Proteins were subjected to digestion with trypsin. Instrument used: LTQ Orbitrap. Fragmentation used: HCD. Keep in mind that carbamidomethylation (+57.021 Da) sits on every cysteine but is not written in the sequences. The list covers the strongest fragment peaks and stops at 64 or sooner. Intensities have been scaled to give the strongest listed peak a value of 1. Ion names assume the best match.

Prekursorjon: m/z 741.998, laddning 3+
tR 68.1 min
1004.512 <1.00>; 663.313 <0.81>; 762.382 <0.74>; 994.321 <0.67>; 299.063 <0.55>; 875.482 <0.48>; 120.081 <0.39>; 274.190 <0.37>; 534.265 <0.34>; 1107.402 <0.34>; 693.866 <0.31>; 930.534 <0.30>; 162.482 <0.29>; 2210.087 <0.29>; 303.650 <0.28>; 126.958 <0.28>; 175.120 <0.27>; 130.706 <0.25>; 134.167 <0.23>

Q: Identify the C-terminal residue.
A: That is arginine (R).

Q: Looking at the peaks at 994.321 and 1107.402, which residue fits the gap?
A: The gap is 113.081, which matches leucine or isoleucine (L/I), residue mass 113.084.

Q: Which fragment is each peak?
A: 175.120 y(1) | 274.190 y(2) | 534.265 y(4) | 663.313 y(5) | 762.382 y(6) | 875.482 y(7) | 1004.512 y(8) | 994.321 b(8) | 1107.402 b(9)

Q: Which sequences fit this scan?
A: CDMVDDEELLELVEMEVR (0.99)

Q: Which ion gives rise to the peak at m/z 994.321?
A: m/z 994.321 represents b(8), namely the first 8 residues (CDMVDDEE), charge 1+.

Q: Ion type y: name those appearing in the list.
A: y1, y2, y4, y5, y6, y7 and y8.

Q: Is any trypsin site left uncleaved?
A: No missed cleavages.

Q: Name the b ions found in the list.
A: b8 and b9.